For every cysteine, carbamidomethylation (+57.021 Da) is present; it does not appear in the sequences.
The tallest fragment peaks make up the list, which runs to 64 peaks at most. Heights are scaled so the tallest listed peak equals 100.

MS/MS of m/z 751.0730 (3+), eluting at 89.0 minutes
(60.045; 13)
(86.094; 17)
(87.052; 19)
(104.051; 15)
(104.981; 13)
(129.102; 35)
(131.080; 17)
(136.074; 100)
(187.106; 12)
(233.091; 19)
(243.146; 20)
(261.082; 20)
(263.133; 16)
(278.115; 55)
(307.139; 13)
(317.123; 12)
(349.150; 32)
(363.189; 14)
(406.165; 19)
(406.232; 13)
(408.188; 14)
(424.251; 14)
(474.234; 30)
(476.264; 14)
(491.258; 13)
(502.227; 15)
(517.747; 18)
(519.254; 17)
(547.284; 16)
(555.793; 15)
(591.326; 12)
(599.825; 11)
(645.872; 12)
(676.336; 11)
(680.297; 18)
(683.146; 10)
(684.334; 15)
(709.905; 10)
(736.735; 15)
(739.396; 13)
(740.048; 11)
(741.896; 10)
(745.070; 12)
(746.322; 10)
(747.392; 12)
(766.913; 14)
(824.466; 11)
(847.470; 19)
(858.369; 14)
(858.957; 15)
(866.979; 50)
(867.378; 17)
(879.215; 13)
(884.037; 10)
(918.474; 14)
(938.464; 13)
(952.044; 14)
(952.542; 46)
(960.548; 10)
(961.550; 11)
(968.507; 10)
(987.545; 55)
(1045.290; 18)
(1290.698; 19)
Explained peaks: 363.189: y3 +TDK; 476.264: y4 +L; 1290.698: y12; 709.905: y13(2+) +K; 766.913: y14(2+) +N; 866.979: y16(2+) +SL; 952.044: y18(2+) +GI; 987.545: y19(2+) +A; 278.115: b2 +YN; 349.150: b3 +A; 406.165: b4 +G; 519.254: b5 +I; 129.102: y1-H2O; 261.082: b2-NH3; 502.227: b5-NH3; 491.258: a5; 745.070: parent-H2O(3+); 243.146: internal NK; 60.045: Imm-S; 86.094: Imm-L/I; 136.074: Imm-Y
Ranked matches:
1. YNAGISLNKPDFSAALLLTDK	90%
Modifications: none
Molecular formula: C102H163N25O32
Calculated mass: 2250.1896 Da
Error: +3.4 ppm
Explained intensity: 47%
Cleavages seen: 9 of 20
Precursor neutral mass: 2250.197 Da
Order taken from the database: Y1-N2, S6-L7, P10-L17, T19-K21

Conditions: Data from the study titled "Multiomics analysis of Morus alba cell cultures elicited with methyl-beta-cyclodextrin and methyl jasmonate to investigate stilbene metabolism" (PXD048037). Species sampled: Morus alba. Sample details: material: suspension culture cells; extract: total protein, phenol extraction, tryptic digest. Proteins were cut into peptides with trypsin. Instrument: 6550 iFunnel Q-TOF LC/MS (fragmentation by CID).